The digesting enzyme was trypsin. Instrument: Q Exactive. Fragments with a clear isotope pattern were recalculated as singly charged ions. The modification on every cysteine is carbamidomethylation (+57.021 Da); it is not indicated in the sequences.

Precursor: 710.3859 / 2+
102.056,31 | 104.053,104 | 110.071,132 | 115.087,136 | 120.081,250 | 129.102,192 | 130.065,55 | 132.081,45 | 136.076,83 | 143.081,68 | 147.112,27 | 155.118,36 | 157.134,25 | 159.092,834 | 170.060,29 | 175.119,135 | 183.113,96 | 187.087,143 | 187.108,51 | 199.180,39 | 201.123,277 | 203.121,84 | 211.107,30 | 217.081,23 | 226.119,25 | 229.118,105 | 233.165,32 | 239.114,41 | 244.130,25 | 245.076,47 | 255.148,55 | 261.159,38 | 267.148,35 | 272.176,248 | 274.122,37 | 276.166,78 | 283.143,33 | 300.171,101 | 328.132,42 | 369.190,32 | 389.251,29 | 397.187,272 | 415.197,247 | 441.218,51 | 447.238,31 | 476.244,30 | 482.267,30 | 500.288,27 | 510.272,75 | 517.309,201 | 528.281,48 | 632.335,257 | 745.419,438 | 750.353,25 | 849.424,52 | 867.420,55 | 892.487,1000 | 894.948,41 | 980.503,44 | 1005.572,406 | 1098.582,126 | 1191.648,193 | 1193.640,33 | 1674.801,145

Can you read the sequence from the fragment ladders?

The 2+ precursor at m/z 710.3859 corresponds to a neutral mass of 1418.757 Da.

The y series goes from the C-terminus, and its starting value is water plus a proton (19.018):
y1 175.119: +156.101 = R
y2 276.166: +101.047 = T
y3 389.251: +113.085 = L/I
y4 517.309: +128.058 = Q
y5 632.335: +115.026 = D
y6 745.419: +113.084 = L/I
y7 892.487: +147.068 = F
y8 1005.572: +113.085 = L/I
y9 1191.648: +186.076 = W
Subtract the last y ion from the whole peptide (MH+): 228.12 = a gap that could be D + L/I, or E + V

Starting from a proton (1.007), the b series reads from the N-terminus:
b2 229.118: +228.111 = a gap that could be D + L/I, or E + V, or M + P
b3 415.197: +186.079 = W
b4 528.281: +113.084 = L/I

Combined: (228.111 Da)WLFLDQLTR. These steps give only the mass of each gap. Any L could be I.

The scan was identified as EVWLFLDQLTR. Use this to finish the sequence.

Gap 228.111 -> EV (228.111)
Whole peptide: calculated 1418.756 Da, measured 1418.757.

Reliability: 0.99
Interpreted peaks:
- 175.119: y1 +R
- 276.166: y2 +T
- 389.251: y3 +L
- 517.309: y4 +Q
- 632.335: y5 +D
- 745.419: y6 +L
- 892.487: y7 +F
- 1005.572: y8 +L
- 1191.648: y9 +W
- 229.118: b2 +EV
- 415.197: b3 +W
- 528.281: b4 +L
- 211.107: b2-H2O
- 397.187: b3-H2O
- 510.272: b4-H2O
- 102.056: a1
- 201.123: a2
- 500.288: a4
- 233.165: int(LF-CO)
- 261.159: int(LF)
- 272.176: int(WL-CO)
- 300.171: int(WL)
- 447.238: int(WLF)
- 120.081: imm(F)
- 159.092: imm(W)